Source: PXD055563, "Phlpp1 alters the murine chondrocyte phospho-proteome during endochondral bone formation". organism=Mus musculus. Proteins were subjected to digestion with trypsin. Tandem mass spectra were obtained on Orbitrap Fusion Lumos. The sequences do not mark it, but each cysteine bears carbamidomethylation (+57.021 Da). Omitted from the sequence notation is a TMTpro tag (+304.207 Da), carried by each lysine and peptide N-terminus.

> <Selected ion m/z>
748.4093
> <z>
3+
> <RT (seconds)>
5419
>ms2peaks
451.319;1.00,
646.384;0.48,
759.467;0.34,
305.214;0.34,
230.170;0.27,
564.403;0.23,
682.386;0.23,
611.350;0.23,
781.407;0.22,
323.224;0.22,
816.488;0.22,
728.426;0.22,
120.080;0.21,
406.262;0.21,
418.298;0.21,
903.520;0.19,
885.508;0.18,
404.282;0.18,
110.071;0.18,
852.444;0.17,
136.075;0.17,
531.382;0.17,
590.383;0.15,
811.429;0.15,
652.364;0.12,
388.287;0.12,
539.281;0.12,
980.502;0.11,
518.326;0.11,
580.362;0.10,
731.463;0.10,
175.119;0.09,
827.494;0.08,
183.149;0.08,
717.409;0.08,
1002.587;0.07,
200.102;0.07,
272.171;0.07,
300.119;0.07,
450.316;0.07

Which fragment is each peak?
451.319 → y1
564.403 → y2
539.281 → b2
652.364 → b3
781.407 → b4
852.444 → b5
980.502 → b6
717.409 → b4-CH4SO
305.214 → intact tag

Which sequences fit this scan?
SM[+15.9949]LEAQQEALEELK [99%]